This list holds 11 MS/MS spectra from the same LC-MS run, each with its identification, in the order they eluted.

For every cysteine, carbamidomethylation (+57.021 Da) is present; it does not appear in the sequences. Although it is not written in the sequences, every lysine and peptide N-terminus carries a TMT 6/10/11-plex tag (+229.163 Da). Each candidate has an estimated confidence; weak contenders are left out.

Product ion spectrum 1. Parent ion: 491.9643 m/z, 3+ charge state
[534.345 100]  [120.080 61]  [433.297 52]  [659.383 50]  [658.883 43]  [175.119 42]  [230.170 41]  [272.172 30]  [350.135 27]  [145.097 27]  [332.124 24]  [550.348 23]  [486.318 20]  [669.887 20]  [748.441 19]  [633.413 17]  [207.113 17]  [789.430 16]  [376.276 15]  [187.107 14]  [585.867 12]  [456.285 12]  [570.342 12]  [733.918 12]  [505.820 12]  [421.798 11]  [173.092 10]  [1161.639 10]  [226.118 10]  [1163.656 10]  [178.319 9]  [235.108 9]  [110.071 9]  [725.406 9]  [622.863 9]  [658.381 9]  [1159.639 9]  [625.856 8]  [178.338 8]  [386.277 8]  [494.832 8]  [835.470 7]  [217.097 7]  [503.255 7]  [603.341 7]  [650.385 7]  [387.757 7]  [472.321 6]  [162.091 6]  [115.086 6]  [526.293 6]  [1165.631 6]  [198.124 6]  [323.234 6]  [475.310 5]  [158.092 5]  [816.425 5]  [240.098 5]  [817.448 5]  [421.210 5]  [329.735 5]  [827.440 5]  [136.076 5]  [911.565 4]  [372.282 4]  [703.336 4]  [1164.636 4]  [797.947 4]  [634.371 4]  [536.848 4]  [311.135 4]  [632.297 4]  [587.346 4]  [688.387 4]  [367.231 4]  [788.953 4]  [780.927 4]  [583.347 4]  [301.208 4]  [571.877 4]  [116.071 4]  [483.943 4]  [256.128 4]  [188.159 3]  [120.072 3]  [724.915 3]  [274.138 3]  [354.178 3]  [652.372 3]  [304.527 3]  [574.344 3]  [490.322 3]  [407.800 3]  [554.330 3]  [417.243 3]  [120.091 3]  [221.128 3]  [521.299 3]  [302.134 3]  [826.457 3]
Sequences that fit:
* AKLAEQAER - 0.90
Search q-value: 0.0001
Residues whose order the peaks leave open: none
Peaks accounted for: y1 (175.119); whole tag (230.170); b6²⁺ (550.348); b5²⁺ (486.318); b7²⁺ (585.867); b4²⁺ (421.798); b3²⁺ (386.277); y4 (503.255); b8²⁺ (650.385); y1-NH3 (158.092); y7 (816.425); b2²⁺ (329.735); y6 (703.336); y5 (632.297); y8²⁺ (587.346); b1 (301.208)

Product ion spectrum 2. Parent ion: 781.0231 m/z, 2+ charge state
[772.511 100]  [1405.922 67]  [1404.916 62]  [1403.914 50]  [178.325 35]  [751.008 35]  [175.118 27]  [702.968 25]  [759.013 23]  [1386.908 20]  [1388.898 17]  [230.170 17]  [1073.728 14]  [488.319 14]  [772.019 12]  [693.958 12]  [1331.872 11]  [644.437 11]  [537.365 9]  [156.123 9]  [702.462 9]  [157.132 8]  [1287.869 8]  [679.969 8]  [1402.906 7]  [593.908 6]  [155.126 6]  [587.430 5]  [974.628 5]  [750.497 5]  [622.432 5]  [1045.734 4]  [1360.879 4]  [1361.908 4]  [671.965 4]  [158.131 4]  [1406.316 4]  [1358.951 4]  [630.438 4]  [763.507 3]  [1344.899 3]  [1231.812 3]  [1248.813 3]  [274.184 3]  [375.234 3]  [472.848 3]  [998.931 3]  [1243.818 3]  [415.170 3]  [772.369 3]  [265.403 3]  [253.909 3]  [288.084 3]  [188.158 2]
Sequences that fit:
* KKEITVR - 0.95
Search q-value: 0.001
Residues whose order the peaks leave open: K2-E3
Peaks accounted for: p-NH3²⁺ (772.511); y1 (175.118); b6 (1386.908); whole tag (230.170); b3 (1073.728); y4 (488.319); p-H2O²⁺ (772.019); b6²⁺ (693.958); b5²⁺ (644.437); b5 (1287.869); b4²⁺ (593.908); b1 (587.430); y6 (974.628); a3 (1045.734); y2 (274.184); y3 (375.234)

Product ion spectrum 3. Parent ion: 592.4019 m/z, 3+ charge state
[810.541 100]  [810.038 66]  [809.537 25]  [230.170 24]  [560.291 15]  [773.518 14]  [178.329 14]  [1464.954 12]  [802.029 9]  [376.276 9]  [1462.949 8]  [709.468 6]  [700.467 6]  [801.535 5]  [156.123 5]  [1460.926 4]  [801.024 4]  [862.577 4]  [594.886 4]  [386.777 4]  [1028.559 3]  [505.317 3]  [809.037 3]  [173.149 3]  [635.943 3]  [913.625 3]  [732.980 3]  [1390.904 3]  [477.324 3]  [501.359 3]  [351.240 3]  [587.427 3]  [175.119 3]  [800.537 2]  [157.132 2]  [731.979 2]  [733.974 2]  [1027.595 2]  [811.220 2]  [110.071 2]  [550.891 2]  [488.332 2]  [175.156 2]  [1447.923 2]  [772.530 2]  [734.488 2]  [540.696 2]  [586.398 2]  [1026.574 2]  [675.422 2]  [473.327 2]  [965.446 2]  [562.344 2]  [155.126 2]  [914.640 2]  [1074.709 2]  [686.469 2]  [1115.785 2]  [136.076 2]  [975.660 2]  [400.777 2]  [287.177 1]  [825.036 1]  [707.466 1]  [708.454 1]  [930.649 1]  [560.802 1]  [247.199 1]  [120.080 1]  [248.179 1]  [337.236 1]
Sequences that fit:
* GGKVIKEK - 0.90
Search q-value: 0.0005
Residues whose order the peaks leave open: G1-K3
Peaks accounted for: whole tag (230.170); y1 (376.276); b7²⁺ (700.467); y3 (862.577); y2 (505.317); b6²⁺ (635.943); b5 (913.625); b3²⁺ (351.240); b4 (800.537); y4²⁺ (488.332); p-H2O³⁺ (586.398); y4 (975.660); b4²⁺ (400.777)

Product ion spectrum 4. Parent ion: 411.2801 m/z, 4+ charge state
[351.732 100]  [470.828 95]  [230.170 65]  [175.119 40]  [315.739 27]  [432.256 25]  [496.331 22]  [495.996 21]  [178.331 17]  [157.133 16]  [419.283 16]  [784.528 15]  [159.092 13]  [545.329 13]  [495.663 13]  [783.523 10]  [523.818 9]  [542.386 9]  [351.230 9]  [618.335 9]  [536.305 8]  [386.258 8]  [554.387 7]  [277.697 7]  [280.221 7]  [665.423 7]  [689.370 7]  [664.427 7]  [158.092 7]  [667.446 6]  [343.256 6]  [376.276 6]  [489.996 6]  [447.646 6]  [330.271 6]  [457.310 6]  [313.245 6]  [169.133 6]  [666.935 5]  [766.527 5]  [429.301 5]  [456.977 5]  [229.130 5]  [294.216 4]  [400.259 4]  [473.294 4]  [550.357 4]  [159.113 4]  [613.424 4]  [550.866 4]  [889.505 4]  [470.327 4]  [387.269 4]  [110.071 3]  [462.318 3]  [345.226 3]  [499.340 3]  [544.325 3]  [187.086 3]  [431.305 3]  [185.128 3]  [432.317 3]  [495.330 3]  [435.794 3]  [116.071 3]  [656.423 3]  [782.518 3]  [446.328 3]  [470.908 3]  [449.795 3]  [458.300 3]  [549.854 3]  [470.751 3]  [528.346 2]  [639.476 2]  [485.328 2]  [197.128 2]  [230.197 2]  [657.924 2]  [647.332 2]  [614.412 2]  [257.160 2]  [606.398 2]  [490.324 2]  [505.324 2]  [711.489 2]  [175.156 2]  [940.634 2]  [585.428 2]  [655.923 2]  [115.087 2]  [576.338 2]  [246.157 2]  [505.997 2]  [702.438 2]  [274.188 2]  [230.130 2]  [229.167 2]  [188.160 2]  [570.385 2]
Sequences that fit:
* KDPVKIVR - 0.99
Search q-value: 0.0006
Residues whose order the peaks leave open: none
Peaks accounted for: b2²⁺ (351.732); y6²⁺ (470.828); whole tag (230.170); y1 (175.119); b5³⁺ (419.283); PVK internal (554.387); y1-NH3 (158.092); b7³⁺ (489.996); b6³⁺ isotope (457.310); b6³⁺ (456.977); b1²⁺ (294.216); b3²⁺ (400.259); y3 (387.269); y6-NH3²⁺ (462.318); b4²⁺ (449.795); y7²⁺ (528.346); y2-NH3 (257.160); y6 (940.634); y2 (274.188)

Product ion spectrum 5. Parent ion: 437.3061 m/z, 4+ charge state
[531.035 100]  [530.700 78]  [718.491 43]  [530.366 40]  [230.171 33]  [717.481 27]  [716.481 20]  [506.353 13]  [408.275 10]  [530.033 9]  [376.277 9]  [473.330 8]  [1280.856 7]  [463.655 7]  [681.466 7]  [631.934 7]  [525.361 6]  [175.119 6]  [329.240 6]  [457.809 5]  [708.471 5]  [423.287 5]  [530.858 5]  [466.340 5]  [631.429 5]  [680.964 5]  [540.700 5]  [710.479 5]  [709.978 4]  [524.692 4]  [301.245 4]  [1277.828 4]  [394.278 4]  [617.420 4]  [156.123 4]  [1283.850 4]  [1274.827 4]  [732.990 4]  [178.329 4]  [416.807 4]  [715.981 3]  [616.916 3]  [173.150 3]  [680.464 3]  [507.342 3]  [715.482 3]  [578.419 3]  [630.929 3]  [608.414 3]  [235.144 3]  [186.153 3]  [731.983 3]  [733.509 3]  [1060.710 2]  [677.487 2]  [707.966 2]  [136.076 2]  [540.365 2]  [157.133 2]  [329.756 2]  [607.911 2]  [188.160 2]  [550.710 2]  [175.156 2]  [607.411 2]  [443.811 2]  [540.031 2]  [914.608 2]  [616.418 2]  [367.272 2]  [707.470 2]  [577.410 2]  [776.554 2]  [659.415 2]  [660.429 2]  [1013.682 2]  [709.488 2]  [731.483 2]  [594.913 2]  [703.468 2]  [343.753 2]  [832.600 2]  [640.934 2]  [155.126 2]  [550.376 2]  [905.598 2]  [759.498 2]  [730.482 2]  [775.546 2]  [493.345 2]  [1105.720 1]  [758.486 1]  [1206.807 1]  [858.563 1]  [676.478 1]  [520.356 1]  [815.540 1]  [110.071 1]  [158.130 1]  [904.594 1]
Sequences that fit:
* VKEVVKK - 0.90
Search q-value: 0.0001
Residues whose order the peaks leave open: none
Peaks accounted for: whole tag (230.171); b3²⁺ (408.275); y1 (376.277); y6³⁺ (473.330); b1 (329.240); b4²⁺ (457.809); y5²⁺ (530.858); y4²⁺ (466.340); a1 (301.245); y3²⁺ (416.807); b5²⁺ (507.342); y5 (1060.710); b4 (914.608); y2²⁺ (367.272); b5 (1013.682); y6²⁺ (709.488); b2²⁺ (343.753); y3 (832.600); b3 (815.540)

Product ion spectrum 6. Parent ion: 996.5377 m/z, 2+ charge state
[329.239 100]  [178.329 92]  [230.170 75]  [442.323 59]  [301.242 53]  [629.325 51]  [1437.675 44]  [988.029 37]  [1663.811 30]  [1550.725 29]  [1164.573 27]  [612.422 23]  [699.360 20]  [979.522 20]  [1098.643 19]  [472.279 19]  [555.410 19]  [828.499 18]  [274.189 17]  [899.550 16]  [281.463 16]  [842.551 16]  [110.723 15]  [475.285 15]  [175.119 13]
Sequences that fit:
* VILGSEAAQQHPEEVR - 0.99
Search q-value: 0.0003
Residues whose order the peaks leave open: S5-E6, A8-Q9, Q10-H11, P12-E14
Peaks accounted for: b1 (329.239); whole tag (230.170); b2 (442.323); a1 (301.242); y5 (629.325); y13 (1437.675); p-NH3²⁺ (988.029); y15 (1663.811); y10 (1164.573); b4 (612.422); b9 (1098.643); b3 (555.410); b6 (828.499); y2 (274.189); b7 (899.550); y1 (175.119)

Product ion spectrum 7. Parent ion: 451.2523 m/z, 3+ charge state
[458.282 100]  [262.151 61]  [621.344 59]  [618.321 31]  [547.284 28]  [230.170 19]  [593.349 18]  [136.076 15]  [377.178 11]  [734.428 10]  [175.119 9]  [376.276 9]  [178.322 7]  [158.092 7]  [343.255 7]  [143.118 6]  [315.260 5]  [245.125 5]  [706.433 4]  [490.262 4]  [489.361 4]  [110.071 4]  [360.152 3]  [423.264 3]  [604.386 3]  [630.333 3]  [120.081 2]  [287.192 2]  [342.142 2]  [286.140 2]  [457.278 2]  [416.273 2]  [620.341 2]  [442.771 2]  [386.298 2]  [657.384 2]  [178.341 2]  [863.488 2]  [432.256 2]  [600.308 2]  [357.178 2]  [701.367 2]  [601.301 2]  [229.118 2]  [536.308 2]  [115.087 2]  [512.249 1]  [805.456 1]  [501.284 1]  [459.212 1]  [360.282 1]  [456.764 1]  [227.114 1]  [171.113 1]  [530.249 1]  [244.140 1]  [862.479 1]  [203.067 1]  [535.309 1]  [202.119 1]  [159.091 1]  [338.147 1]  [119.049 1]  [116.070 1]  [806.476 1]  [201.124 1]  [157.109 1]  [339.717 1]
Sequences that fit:
* IDYIAGLDSR - 0.99
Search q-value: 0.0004
Residues whose order the peaks leave open: none
Peaks accounted for: b2 (458.282); y2 (262.151); b3 (621.344); y6 (618.321); y5 (547.284); whole tag (230.170); a3 (593.349); imm. Y (136.076); y3 (377.178); b4 (734.428); y1 (175.119); y1-NH3 (158.092); b1 (343.255); GL-CO internal (143.118); a1 (315.260); y2-NH3 (245.125); a4 (706.433); y4 (490.262); y3-NH3 (360.152); GLD internal (286.140); y6-H2O (600.308); AGLD internal (357.178); LD internal (229.118); GL internal (171.113); y2-H2O (244.140); DS internal (203.067); LD-CO internal (201.124); y1-H2O (157.109)

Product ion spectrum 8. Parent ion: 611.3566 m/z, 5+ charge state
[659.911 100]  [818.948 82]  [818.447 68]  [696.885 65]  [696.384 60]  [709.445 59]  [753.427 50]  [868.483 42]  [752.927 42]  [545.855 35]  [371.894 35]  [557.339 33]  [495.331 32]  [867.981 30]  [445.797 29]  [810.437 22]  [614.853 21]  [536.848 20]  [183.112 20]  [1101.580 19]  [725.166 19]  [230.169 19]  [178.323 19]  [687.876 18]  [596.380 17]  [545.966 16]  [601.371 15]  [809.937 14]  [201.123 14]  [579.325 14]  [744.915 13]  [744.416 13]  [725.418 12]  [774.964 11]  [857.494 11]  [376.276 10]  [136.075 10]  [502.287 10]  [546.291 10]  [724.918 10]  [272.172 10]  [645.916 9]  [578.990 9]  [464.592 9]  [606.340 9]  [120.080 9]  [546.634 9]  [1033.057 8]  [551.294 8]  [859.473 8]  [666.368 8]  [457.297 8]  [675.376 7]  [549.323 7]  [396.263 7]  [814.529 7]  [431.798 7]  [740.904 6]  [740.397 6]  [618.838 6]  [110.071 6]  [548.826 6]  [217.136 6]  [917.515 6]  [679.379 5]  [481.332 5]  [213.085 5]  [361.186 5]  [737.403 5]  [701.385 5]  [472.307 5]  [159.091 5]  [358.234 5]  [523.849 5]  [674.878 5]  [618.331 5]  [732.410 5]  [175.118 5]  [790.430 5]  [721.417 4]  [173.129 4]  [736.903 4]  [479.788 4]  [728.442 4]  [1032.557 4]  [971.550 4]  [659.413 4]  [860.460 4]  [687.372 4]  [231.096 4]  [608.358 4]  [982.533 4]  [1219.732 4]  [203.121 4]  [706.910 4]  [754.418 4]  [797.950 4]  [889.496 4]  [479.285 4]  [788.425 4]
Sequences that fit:
* KFGVVTEVVMIYDAEKQRPR - 0.99
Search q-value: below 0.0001
Residues whose order the peaks leave open: K1-G3, A14-E15, K16-R18
Peaks accounted for: b8²⁺ (659.911); y11²⁺ isotope (818.948); y11²⁺ (818.447); y9²⁺ isotope (696.885); y9²⁺ (696.384); b9²⁺ (709.445); y10²⁺ isotope (753.427); y12²⁺ isotope (868.483); y10²⁺ (752.927); b6²⁺ (545.855); y7³⁺ (371.894); y7²⁺ (557.339); b5²⁺ (495.331); y12²⁺ (867.981); b4²⁺ (445.797); y11-NH3²⁺ isotope (810.437); y8²⁺ (614.853); b6-H2O²⁺ (536.848); VT-H2O internal (183.112); whole tag (230.169); y9-NH3²⁺ (687.876); y11³⁺ (545.966); b7-H2O²⁺ (601.371); y11-NH3²⁺ (809.937); VT internal (201.123); y12³⁺ isotope (579.325); y10-NH3²⁺ isotope (744.915); y10-NH3²⁺ (744.416); b10²⁺ (774.964); imm. Y (136.075); y10³⁺ (502.287); y2 (272.172); y12³⁺ (578.990); y9³⁺ (464.592); y8-NH3²⁺ (606.340); imm. F (120.080); y15²⁺ isotope (1033.057); y12-NH3²⁺ (859.473); y5²⁺ (457.297); y7-NH3²⁺ isotope (549.323); b3²⁺ (396.263); y7-NH3²⁺ (548.826); y13²⁺ (917.515); TE-H2O internal (213.085); y1 (175.118); VT-CO internal (173.129); y15²⁺ (1032.557); y9-H2O²⁺ (687.372); TE internal (231.096)

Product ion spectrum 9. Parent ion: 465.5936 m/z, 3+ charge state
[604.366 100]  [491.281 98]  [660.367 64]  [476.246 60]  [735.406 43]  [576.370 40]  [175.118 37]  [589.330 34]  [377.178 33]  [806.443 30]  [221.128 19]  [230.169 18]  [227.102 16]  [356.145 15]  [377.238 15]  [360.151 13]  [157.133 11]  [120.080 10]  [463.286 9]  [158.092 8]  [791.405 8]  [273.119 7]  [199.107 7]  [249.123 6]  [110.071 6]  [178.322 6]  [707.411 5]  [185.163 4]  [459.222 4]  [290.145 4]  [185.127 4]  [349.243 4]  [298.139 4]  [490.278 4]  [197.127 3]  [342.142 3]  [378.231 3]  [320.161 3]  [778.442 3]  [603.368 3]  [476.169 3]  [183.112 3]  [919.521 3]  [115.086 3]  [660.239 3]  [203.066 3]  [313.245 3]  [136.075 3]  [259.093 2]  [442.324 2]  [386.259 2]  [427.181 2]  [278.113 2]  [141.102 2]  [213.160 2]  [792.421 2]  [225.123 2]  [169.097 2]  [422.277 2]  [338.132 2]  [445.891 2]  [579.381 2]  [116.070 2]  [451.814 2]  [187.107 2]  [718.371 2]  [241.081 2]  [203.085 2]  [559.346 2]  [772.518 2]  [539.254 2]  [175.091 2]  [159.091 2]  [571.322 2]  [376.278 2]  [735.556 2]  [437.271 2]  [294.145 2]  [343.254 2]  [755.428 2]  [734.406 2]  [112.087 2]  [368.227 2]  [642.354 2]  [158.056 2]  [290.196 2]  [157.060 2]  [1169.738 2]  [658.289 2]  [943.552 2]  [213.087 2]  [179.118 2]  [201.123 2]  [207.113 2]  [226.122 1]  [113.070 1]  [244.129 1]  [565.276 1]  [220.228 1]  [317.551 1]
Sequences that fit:
* FNLMAIVSDR - 0.99
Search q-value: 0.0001
Residues whose order the peaks leave open: none
Peaks accounted for: b3 (604.366); b2 (491.281); y6 (660.367); y4 (476.246); b4 (735.406); a3 (576.370); y1 (175.118); y5 (589.330); y3 (377.178); b5 (806.443); whole tag (230.169); b1 (377.238); y3-NH3 (360.151); AI-CO internal (157.133); imm. F (120.080); a2 (463.286); y1-NH3 (158.092); y7 (791.405); y2-NH3 (273.119); a4 (707.411); IV-CO internal (185.163); y4-NH3 (459.222); y2 (290.145); AI internal (185.127); a1 (349.243); b6 (919.521); SD internal (203.066); IV internal (213.160); VS-H2O internal (169.097); VS internal (187.107); MA internal (203.085); MA-CO internal (175.091); y5-H2O (571.322); imm. R-NH3 (112.087); y6-H2O (642.354)

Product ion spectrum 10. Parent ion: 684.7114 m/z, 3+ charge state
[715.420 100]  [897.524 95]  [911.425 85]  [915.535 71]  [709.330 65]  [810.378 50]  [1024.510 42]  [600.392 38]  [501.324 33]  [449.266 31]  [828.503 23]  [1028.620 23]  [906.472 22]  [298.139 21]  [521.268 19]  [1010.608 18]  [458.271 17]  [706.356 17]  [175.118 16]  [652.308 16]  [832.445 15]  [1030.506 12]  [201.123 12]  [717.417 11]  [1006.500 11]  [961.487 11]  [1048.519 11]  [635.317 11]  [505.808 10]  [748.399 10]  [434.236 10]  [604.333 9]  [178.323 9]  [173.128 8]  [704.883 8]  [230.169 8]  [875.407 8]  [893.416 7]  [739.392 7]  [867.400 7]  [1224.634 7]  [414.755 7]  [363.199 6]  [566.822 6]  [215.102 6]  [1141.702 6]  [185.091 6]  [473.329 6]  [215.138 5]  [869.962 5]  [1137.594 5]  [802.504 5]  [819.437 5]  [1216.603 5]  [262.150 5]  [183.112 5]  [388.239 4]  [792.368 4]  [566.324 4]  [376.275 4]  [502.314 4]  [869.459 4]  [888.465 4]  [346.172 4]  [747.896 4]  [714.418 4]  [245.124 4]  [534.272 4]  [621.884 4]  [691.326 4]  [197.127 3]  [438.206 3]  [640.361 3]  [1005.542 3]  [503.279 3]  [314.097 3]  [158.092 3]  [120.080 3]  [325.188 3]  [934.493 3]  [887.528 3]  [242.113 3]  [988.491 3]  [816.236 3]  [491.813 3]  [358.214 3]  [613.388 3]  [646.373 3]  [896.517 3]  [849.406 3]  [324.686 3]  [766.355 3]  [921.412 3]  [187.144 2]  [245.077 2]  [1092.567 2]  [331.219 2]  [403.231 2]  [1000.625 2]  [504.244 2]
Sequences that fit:
* TGIVDISILTTGMSATSR - 0.99
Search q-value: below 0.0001
Residues whose order the peaks leave open: none
Peaks accounted for: b5 (715.420); b7-H2O (897.524); y9 (911.425); b7 (915.535); y7 (709.330); y8 (810.378); y10 (1024.510); b4 (600.392); b3 (501.324); b6 (828.503); b8 (1028.620); y5 (521.268); b8-H2O (1010.608); y1 (175.118); y6 (652.308); IS internal (201.123); y10-H2O (1006.500); y4 (434.236); IS-CO internal (173.128); whole tag (230.169); y9-H2O (893.416); y12 (1224.634); y3 (363.199); VD internal (215.102); b9 (1141.702); a3 (473.329); LT internal (215.138); y11 (1137.594); y2 (262.150); IS-H2O internal (183.112); b2 (388.239); y8-H2O (792.368); y3-NH3 (346.172); y2-NH3 (245.124); LT-H2O internal (197.127); y1-NH3 (158.092); LT-CO internal (187.144); b1 (331.219); a8 (1000.625); y5-NH3 (504.244)
Probable co-eluting peptide: LCTLDESVSLATMIDR (3+, m/z 685.02): y3 (403.231); y4 (534.272); b3 (604.333); y5 (635.317); y6 (706.356); b4 (717.417); y7 (819.437); b5 (832.445); y8 (906.472); b6 (961.487); y9 (1005.542); b7 (1048.519); y10 (1092.567)

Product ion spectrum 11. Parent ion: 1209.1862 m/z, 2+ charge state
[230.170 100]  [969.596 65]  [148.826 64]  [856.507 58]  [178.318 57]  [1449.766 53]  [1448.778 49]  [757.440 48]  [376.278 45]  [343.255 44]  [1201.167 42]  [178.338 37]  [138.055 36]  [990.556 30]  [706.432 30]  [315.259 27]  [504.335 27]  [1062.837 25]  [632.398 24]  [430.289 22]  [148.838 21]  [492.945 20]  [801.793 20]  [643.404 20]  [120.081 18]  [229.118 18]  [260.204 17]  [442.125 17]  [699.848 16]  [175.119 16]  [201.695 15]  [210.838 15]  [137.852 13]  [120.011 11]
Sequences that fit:
* ISVNNVLPVFDNLMQQK - 0.99
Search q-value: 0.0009
Residues whose order the peaks leave open: V3-N4, P8-D11, N12-M14
Peaks accounted for: whole tag (230.170); b7 (969.596); b6 (856.507); y10 (1448.778); b5 (757.440); y1 (376.278); b1 (343.255); y6 (990.556); a1 (315.259); y2 (504.335); y3 (632.398); b2 (430.289); b4 (643.404); imm. F (120.081)

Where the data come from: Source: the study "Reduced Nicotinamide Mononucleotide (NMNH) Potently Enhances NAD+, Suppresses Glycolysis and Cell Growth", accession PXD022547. Species: Homo sapiens. Experimental condition: material: cultured cells. Protease: trypsin. How were the spectra acquired? On Orbitrap Fusion Lumos, using HCD.